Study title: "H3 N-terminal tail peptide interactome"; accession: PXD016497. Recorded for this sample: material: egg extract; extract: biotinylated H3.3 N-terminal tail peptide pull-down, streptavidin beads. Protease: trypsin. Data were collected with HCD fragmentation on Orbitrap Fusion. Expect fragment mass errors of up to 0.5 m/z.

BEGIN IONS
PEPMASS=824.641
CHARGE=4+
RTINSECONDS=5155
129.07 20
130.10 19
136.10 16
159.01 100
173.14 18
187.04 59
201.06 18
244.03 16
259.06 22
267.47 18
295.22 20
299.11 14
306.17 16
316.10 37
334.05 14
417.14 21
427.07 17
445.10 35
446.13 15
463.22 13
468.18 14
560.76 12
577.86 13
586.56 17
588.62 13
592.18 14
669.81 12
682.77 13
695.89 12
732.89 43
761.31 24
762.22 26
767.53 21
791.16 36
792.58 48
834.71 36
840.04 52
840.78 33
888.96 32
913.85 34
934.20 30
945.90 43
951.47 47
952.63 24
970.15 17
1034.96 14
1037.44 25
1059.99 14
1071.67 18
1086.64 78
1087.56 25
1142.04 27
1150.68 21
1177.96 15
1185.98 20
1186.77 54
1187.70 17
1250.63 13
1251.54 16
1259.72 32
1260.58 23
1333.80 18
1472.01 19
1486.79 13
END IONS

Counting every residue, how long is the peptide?
Residue count: 28.

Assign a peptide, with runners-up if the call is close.
1. DAEEWFFAQSEELNKEVATHTEQIQTSK: almost certain, 99%

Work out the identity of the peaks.
159.01 -> imm. W | 1086.64 -> y19^2+ | 187.04 -> b2 | 840.04 -> b14-H2O^2+ or y22^3+ | 951.47 -> y24^3+ | 316.10 -> b3 | 791.16 -> y21^3+ | 445.10 -> b4 | 913.85 -> y16^2+ | 1259.72 -> y22^2+ | 934.20 -> y8 | 1037.44 -> y26^3+ | 417.14 -> y7^2+ or a4 | 767.53 -> y20^3+ | 1150.68 -> y20^2+ | 129.07 -> y1-H2O | 1185.98 -> y21^2+ | 1071.67 -> y9 | 427.07 -> b4-H2O | 1250.63 -> y22-H2O^2+ | 463.22 -> y4 | 695.89 -> y18^3+

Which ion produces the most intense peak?
Peak at m/z 159.01, assigned imm. W: the immonium ion of tryptophan.

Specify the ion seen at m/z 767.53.
Peak m/z 767.53 -> y20^3+: the last 20 residues (QSEELNKEVATHTEQIQTSK), charge 3+.

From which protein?
Keratin, type I cytoskeletal 19 (krt19.L, A0A8J0TRW3), residues 290 to 317; number of other genes with the same peptide: 1.